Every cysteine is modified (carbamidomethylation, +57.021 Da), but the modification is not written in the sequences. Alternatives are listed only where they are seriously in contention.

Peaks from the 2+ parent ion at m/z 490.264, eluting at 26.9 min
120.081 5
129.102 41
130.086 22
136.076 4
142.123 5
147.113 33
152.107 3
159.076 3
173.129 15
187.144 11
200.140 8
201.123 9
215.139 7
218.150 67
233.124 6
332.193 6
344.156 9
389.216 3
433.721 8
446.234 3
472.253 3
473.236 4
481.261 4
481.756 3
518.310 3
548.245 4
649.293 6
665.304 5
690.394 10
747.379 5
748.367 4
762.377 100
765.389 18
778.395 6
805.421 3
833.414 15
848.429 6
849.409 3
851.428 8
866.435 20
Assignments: b6 762.38 | y2 218.15 | y1-18 129.10 | y1 147.11 | y1-17 130.09 | y7 866.44 | y6 765.39 | b7 833.41 | a2 187.14 | y2-17 201.12 | y7^2 433.72 | y2-18 200.14 | b2 215.14 | y7-18 848.43 | y6-18 747.38 | imm(F) 120.08 | internal FREN[Deamidated] 548.25 | p-18^2 481.26 | y6-17 748.37 | y7-17 849.41 | a7 805.42 | b4 518.31
Call: LTFREN[Deamidated]AK
Est. probability: 99%
Lower-ranked matches: n/a
From protein: Microtubule-associated protein tau (MAPT, P10636)
Protein positions: 693-700
Precursor neutral mass: 978.513 Da

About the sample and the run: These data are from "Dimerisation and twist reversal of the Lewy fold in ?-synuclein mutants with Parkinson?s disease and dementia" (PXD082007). Origin (species): Homo sapiens. For digestion, trypsin was used. Tandem mass spectra were obtained by HCD.